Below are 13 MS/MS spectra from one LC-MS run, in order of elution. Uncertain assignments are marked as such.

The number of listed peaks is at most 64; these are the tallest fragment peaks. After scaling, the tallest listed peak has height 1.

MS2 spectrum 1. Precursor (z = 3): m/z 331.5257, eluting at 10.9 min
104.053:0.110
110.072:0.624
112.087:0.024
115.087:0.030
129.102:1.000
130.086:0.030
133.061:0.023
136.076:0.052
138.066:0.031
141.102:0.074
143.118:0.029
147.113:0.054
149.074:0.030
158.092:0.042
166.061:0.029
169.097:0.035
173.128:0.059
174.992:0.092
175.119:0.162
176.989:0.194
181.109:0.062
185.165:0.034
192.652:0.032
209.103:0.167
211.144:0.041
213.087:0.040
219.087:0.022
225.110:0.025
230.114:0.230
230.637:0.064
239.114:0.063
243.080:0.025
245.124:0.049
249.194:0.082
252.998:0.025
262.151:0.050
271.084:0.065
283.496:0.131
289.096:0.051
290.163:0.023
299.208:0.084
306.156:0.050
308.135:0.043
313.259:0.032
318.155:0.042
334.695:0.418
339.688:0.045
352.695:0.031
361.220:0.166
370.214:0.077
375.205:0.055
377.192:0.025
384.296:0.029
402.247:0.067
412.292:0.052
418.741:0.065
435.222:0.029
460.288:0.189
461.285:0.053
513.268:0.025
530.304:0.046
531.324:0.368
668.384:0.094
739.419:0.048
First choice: [Carbamidomethyl]-VPAHAVVSR, fairly high
PTMs: carbamidomethylation on the N-terminus
Intensity explained: 62%
Neutral mass: 991.555 Da
Order taken from the database: none
Fragment matches: 175.119 = y1 | 262.151 = y2 | 361.220 = y3 | 460.288 = y4 | 531.324 = y5 | 668.384 = y6 | 334.695 = y6++ | 739.419 = y7 | 370.214 = y7++ | 418.741 = y8++ | 158.092 = y1-NH3 | 245.124 = y2-NH3 | 129.102 = a1 | 141.102 = internal PA-CO | 169.097 = internal PA | 181.109 = internal AH-CO | 209.103 = internal AH | 306.156 = internal PAH | 377.192 = internal PAHA | 110.072 = immonium H | 112.087 = immonium R-NH3

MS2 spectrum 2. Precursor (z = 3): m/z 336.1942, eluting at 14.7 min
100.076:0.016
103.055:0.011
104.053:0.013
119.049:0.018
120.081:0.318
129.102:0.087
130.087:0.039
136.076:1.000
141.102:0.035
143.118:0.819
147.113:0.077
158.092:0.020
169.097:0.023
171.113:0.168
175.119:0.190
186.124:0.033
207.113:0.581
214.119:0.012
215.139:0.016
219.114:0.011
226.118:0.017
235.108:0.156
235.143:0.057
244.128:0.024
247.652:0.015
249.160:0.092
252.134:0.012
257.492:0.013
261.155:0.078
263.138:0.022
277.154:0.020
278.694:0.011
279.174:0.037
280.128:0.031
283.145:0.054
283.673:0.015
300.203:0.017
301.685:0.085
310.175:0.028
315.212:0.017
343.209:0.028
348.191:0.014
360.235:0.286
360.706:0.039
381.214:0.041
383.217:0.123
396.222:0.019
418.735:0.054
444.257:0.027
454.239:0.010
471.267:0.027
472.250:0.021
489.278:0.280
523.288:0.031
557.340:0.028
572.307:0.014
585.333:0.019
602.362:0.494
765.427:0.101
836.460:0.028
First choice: AVAYLEK[Carbamidomethyl]R, medium
Neutral mass: 1005.561 Da
Fragment matches: 175.119 = y1 | 360.235 = y2 | 489.278 = y3 | 602.362 = y4 | 301.685 = y4++ | 765.427 = y5 | 383.217 = y5++ | 836.460 = y6 | 418.735 = y6++ | 171.113 = b2 | 158.092 = y1-NH3 | 343.209 = y2-NH3 | 471.267 = y3-H2O | 472.250 = y3-NH3 | 585.333 = y4-NH3 | 143.118 = a2 | 207.113 = internal AY-CO | 235.108 = internal AY | 249.160 = internal YL-CO | 277.154 = internal YL | 348.191 = internal AYL | 136.076 = immonium Y

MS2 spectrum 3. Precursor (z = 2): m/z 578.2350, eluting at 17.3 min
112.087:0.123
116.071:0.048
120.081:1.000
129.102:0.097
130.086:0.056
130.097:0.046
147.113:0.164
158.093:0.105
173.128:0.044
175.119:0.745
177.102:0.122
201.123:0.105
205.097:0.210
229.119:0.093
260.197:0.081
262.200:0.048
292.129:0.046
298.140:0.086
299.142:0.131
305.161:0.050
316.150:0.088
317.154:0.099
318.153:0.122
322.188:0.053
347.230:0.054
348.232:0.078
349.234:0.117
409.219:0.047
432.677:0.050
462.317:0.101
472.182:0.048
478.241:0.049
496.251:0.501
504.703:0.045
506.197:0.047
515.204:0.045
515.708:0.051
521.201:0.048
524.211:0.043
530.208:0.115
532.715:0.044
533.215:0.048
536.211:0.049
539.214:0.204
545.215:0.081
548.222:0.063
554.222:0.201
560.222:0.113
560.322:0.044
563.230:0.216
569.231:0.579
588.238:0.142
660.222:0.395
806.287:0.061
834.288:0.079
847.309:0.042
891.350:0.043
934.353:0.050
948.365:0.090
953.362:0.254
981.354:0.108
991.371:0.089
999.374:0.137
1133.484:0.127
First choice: FGSSGSDSSFR plus a sodium ion in place of a proton (+21.982 Da), site not determined, fairly high
Neutral mass: 1154.455 Da
Fragment matches: 175.119 = y1 | 322.188 = y2 | 409.219 = y3 | 496.251 = y4 | 432.677 = y8++ | 504.703 = y10++ | 205.097 = b2 | 292.129 = b3 | 660.222 = b7 | 834.288 = b9 | 981.354 = b10 | 158.093 = y1-NH3 | 305.161 = y2-NH3 | 478.241 = y4-H2O | 934.353 = y9-NH3 | 991.371 = y10-NH3 | 177.102 = a2 | 806.287 = a9 | 953.362 = a10 | 569.231 = precursor-H2O++ | 112.087 = immonium R-NH3 | 120.081 = immonium F

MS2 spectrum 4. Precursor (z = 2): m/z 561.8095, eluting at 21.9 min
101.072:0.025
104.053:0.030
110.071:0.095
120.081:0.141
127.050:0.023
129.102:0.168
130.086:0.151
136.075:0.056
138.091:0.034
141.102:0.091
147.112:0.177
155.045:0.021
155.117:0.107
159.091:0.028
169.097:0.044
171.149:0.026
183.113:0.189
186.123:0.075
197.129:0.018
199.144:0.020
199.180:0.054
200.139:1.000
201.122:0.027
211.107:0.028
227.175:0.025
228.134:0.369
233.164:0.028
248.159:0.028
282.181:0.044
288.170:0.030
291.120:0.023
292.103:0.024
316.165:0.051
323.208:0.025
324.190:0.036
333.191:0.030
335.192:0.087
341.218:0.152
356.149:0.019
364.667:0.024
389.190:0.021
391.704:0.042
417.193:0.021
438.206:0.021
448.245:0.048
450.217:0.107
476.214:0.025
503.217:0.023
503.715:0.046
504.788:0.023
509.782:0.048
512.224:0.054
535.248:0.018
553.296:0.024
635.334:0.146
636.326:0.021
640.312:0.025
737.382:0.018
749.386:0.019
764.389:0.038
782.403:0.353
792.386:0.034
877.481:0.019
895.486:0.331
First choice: NLLFK[Carbamidomethyl]DSTK, medium
Neutral mass: 1121.604 Da
Fragment matches: 147.112 = y1 | 248.159 = y2 | 335.192 = y3 | 450.217 = y4 | 635.334 = y5 | 782.403 = y6 | 391.704 = y6++ | 895.486 = y7 | 448.245 = y7++ | 504.788 = y8++ | 228.134 = b2 | 341.218 = b3 | 129.102 = y1-H2O | 130.086 = y1-NH3 | 764.389 = y6-H2O | 877.481 = y7-H2O | 211.107 = b2-NH3 | 323.208 = b3-H2O | 324.190 = b3-NH3 | 200.139 = a2 | 553.296 = precursor-NH3++ | 199.180 = internal LL-CO | 227.175 = internal LL | 333.191 = internal FK[Carbamidomethyl] | 535.248 = internal FK[Carbamidomethyl]DS | 120.081 = immonium F

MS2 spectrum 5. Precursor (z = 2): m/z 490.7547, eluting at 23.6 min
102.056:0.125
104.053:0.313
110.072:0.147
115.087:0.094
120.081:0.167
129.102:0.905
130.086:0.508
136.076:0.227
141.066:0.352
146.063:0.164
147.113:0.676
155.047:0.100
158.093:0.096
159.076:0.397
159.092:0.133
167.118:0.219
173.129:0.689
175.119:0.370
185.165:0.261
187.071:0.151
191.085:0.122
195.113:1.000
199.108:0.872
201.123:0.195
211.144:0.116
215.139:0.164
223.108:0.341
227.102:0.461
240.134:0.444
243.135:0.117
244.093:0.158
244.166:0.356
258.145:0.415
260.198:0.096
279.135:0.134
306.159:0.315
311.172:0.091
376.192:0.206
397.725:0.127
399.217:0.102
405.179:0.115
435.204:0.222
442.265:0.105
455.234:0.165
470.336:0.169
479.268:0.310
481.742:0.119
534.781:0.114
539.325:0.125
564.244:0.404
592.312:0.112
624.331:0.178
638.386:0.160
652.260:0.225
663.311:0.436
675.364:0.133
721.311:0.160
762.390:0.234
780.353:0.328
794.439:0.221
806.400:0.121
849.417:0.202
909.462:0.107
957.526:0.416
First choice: ADGLVENLK plus a sodium ion in place of a proton (+21.982 Da), site not determined, fairly high
Neutral mass: 979.495 Da
Fragment matches: 147.113 = y1 | 260.198 = y2 | 624.331 = y5 | 794.439 = y7 | 397.725 = y7++ | 909.462 = y8 | 455.234 = y8++ | 187.071 = b2 | 244.093 = b3 | 721.311 = b7 | 129.102 = y1-H2O | 130.086 = y1-NH3 | 159.076 = a2 | 481.742 = precursor-H2O++

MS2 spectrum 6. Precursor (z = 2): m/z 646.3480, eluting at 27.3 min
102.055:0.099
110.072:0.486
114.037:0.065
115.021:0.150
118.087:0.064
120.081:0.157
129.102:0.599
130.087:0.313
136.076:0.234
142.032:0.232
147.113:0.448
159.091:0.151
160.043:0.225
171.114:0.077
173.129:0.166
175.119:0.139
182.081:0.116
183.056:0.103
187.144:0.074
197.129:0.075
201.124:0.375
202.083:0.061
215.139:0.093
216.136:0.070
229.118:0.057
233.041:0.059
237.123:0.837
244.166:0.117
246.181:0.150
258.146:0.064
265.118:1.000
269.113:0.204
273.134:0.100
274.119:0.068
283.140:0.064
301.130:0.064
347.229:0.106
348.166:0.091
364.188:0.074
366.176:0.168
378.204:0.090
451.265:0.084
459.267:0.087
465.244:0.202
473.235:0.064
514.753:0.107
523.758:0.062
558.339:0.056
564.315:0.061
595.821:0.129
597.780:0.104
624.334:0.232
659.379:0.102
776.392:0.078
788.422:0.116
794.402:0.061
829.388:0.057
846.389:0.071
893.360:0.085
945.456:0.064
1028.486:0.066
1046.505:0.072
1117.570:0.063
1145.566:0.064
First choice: TPGQELPTVTVK plus a sodium ion in place of a proton (+21.982 Da), site not determined, low
Neutral mass: 1290.681 Da
Fragment matches: 147.113 = y1 | 246.181 = y2 | 347.229 = y3 | 595.821 = y11++ | 846.389 = b8 | 945.456 = b9 | 1046.505 = b10 | 1145.566 = b11 | 129.102 = y1-H2O | 130.087 = y1-NH3 | 366.176 = b4-H2O | 1028.486 = b10-H2O | 171.114 = a2

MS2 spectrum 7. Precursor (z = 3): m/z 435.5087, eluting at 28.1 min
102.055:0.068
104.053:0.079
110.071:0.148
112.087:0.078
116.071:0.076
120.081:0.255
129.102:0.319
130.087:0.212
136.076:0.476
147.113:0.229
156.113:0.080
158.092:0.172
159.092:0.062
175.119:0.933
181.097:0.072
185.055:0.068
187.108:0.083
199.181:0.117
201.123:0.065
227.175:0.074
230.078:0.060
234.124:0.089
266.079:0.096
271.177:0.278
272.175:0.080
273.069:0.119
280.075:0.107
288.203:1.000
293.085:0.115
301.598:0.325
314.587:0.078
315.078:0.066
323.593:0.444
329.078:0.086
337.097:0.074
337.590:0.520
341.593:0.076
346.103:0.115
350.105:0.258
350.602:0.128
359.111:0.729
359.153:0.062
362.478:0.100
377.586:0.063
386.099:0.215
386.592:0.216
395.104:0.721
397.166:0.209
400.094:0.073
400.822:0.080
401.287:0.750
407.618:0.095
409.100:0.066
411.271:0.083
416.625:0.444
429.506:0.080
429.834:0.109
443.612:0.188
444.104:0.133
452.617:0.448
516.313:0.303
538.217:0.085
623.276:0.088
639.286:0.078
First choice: DNYNEDDILR with a calcium ion in place of two protons (+37.947 Da); the site is not settled, fairly high
Species: Salmo salar
Neutral mass: 1303.504 Da
Fragment matches: 175.119 = y1 | 288.203 = y2 | 401.287 = y3 | 516.313 = y4 | 538.217 = y8++ | 359.153 = y8+++ | 397.166 = y9+++ | 230.078 = b2 | 158.092 = y1-NH3 | 271.177 = y2-NH3 | 429.506 = precursor-H2O+++ | 429.834 = precursor-NH3+++ | 112.087 = immonium R-NH3 | 136.076 = immonium Y

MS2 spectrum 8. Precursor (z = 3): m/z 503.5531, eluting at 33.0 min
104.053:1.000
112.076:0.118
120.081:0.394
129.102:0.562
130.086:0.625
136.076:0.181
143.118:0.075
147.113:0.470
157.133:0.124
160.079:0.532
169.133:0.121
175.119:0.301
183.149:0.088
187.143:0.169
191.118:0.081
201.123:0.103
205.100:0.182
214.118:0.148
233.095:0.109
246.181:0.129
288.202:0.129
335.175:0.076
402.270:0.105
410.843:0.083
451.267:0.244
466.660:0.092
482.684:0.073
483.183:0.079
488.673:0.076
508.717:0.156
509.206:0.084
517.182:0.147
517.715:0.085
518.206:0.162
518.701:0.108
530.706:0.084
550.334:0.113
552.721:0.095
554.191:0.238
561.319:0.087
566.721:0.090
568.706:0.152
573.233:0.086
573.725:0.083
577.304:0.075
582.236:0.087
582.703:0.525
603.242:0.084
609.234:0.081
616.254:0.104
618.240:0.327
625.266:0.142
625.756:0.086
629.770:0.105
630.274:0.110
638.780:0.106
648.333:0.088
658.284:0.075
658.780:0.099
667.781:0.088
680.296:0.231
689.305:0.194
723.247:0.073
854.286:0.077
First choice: MTIEGQMYDGVVK with a calcium ion in place of two protons (+37.947 Da); the site is not settled, fairly high
Species: Salmo salar
Neutral mass: 1507.637 Da
Fragment matches: 147.113 = y1 | 246.181 = y2 | 402.270 = y4 | 517.715 = y9++ | 582.236 = y10++ | 638.780 = y11++ | 689.305 = y12++ | 233.095 = b2 | 129.102 = y1-H2O | 130.086 = y1-NH3 | 508.717 = y9-H2O++ | 509.206 = y9-NH3++ | 573.233 = y10-H2O++ | 573.725 = y10-NH3++ | 629.770 = y11-H2O++ | 680.296 = y12-H2O++ | 205.100 = a2 | 104.053 = immonium M | 136.076 = immonium Y | 630.274 = y11-H2O++ 13C

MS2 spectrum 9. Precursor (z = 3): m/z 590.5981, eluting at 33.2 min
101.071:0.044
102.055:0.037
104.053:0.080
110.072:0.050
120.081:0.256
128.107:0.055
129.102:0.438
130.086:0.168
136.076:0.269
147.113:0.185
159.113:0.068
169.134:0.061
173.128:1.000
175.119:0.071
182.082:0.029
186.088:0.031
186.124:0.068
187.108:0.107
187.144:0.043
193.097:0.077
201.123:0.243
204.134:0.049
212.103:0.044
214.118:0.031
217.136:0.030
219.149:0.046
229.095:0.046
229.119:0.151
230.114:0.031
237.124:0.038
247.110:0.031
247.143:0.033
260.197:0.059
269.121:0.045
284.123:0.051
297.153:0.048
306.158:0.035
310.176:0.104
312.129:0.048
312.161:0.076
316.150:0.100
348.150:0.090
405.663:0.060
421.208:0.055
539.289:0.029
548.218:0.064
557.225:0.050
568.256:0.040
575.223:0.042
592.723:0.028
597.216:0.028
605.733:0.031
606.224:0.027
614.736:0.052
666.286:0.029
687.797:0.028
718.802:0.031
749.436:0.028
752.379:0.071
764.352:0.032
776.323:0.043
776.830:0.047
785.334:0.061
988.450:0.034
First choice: SIDLLDDTEYKEYK with a calcium ion in place of two protons (+37.947 Da) (unlocalised), fairly high
Neutral mass: 1768.772 Da
Fragment matches: 147.113 = y1 | 310.176 = y2 | 557.225 = y8++ | 614.736 = y9++ | 785.334 = y12++ | 201.123 = b2 | 316.150 = b3 | 666.286 = b11++ | 129.102 = y1-H2O | 130.086 = y1-NH3 | 421.208 = y3-H2O | 548.218 = y8-H2O++ | 605.733 = y9-H2O++ | 606.224 = y9-NH3++ | 776.323 = y12-H2O++ | 173.128 = a2 | 229.119 = internal ID | 102.055 = immonium E | 136.076 = immonium Y | 776.830 = y12-H2O++ 13C

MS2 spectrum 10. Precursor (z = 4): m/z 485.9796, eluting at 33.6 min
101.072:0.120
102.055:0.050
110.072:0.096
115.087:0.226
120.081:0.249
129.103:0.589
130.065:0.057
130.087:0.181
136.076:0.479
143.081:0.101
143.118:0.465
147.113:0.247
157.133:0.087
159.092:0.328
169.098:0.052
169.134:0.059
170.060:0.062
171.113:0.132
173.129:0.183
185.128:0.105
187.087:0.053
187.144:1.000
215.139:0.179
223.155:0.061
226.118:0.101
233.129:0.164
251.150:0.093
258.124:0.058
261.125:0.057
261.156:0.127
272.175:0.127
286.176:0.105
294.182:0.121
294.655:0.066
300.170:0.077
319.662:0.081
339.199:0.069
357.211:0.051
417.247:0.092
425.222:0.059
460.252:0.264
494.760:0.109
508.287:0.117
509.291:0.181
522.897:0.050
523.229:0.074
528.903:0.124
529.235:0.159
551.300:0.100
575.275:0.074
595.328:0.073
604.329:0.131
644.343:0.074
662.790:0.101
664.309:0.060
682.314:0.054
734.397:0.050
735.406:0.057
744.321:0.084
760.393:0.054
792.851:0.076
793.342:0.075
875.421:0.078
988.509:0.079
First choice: TLAAPYAEEYKEQMFK plus a sodium ion in place of a proton (+21.982 Da), site not determined, fairly high
Neutral mass: 1939.889 Da
Fragment matches: 147.113 = y1 | 294.182 = y2 | 425.222 = y3 | 682.314 = y5 | 662.790 = y10++ | 744.321 = y11++ | 792.851 = y12++ | 528.903 = y12+++ | 215.139 = b2 | 286.176 = b3 | 357.211 = b4 | 129.103 = y1-H2O | 130.087 = y1-NH3 | 664.309 = y5-H2O | 339.199 = b4-H2O | 187.144 = a2 | 101.072 = immonium Q | 102.055 = immonium E | 120.081 = immonium F | 136.076 = immonium Y | 529.235 = y12+++ 13C

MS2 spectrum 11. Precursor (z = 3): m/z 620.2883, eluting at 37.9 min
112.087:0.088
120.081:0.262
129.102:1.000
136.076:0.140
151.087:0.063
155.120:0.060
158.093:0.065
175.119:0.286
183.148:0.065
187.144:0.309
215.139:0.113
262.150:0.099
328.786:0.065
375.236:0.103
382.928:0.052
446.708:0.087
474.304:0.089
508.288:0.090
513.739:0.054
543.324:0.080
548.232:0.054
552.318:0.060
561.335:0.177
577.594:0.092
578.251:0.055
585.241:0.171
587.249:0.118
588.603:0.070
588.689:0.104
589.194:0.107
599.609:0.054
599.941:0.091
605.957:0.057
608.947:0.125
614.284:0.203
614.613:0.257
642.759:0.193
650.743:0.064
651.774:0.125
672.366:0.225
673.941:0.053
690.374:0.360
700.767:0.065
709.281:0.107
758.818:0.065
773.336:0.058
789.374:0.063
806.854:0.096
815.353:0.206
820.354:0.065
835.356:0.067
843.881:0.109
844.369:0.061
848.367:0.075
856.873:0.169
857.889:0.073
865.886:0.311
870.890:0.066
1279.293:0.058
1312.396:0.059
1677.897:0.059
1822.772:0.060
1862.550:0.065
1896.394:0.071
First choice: KTLVDEVC[Carbamidomethyl]ADESVLSR plus a calcium ion in place of two protons (+37.947 Da), site not determined, fairly high
Neutral mass: 1857.843 Da
Fragment matches: 175.119 = y1 | 262.150 = y2 | 375.236 = y3 | 474.304 = y4 | 561.335 = y5 | 690.374 = y6 | 587.249 = y10++ | 651.774 = y11++ | 709.281 = y12++ | 758.818 = y13++ | 815.353 = y14++ | 865.886 = y15++ | 577.594 = y15+++ | 585.241 = b10++ | 158.093 = y1-NH3 | 543.324 = y5-H2O | 672.366 = y6-H2O | 578.251 = y10-H2O++ | 642.759 = y11-H2O++ | 700.767 = y12-NH3++ | 806.854 = y14-NH3++ | 856.873 = y15-H2O++ | 614.284 = precursor-H2O+++ | 614.613 = precursor-NH3+++ | 187.144 = internal TL-CO | 215.139 = internal TL | 112.087 = immonium R-NH3

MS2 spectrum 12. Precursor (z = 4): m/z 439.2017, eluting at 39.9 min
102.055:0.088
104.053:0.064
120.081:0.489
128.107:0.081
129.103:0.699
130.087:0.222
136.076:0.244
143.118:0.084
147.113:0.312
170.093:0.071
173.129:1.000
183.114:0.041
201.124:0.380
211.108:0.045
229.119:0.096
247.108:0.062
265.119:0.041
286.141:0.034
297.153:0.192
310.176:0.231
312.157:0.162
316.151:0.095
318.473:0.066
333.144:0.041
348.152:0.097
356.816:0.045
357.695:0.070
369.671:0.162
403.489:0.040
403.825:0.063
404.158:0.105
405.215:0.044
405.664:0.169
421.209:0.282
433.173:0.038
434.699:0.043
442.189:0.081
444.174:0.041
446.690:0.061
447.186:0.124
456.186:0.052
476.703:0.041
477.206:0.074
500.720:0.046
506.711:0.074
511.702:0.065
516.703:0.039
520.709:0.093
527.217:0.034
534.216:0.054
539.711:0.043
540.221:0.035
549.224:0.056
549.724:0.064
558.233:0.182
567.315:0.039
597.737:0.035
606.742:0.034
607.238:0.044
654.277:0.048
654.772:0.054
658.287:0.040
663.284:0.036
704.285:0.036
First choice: SIDLLDDTEFKEYK plus a calcium ion in place of two protons (+37.947 Da), site not determined, fairly high
Species: Salmo salar
Neutral mass: 1752.778 Da
Fragment matches: 147.113 = y1 | 310.176 = y2 | 567.315 = y4 | 357.695 = y5++ | 606.742 = y9++ | 663.284 = y10++ | 201.124 = b2 | 316.151 = b3 | 658.287 = b11++ | 129.103 = y1-H2O | 130.087 = y1-NH3 | 421.209 = y3-H2O | 211.108 = y3-H2O++ | 597.737 = y9-H2O++ | 654.277 = y10-H2O++ | 654.772 = y10-NH3++ | 183.114 = b2-H2O | 173.129 = a2 | 434.699 = precursor-H2O++++ | 229.119 = internal ID | 405.215 = internal EFK | 102.055 = immonium E | 120.081 = immonium F | 136.076 = immonium Y

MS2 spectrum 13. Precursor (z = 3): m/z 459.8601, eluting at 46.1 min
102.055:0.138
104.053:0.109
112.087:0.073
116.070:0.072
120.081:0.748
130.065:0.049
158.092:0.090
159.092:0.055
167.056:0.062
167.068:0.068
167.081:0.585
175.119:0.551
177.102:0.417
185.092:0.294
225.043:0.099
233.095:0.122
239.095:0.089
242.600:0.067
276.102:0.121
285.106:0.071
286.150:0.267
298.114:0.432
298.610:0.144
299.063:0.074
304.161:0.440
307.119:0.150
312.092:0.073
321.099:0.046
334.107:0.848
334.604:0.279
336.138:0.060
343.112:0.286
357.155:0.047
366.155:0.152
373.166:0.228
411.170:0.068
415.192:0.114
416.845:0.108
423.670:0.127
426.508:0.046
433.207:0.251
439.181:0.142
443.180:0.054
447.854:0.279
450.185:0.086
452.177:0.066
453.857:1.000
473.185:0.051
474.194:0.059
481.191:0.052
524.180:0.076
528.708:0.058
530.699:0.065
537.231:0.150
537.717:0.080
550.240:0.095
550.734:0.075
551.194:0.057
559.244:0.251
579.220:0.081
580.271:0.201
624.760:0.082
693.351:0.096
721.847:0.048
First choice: EMGLTDLFEER and a calcium ion in place of two protons (+37.947 Da), position not fixed by the fragments, fairly high
Species: Salmo salar
Neutral mass: 1376.558 Da
Fragment matches: 175.119 = y1 | 304.161 = y2 | 433.207 = y3 | 580.271 = y4 | 693.351 = y5 | 423.670 = y6++ | 474.194 = y7++ | 559.244 = y9++ | 373.166 = y9+++ | 624.760 = y10++ | 416.845 = y10+++ | 158.092 = y1-NH3 | 286.150 = y2-H2O | 415.192 = y3-H2O | 550.240 = y9-H2O++ | 550.734 = y9-NH3++ | 102.055 = a1 | 233.095 = a2 | 453.857 = precursor-H2O+++ | 104.053 = immonium M | 112.087 = immonium R-NH3 | 120.081 = immonium F

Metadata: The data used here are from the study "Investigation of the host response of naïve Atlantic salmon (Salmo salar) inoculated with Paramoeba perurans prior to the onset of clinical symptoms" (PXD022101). Sample origin: Salmo salar. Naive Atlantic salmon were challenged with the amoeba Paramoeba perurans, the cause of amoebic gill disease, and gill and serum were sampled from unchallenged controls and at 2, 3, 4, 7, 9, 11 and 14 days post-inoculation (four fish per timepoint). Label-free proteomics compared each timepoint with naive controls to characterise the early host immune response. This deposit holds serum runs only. Sample conditions: material: blood serum. The protease here was trypsin. Spectra were recorded on Q Exactive using HCD fragmentation.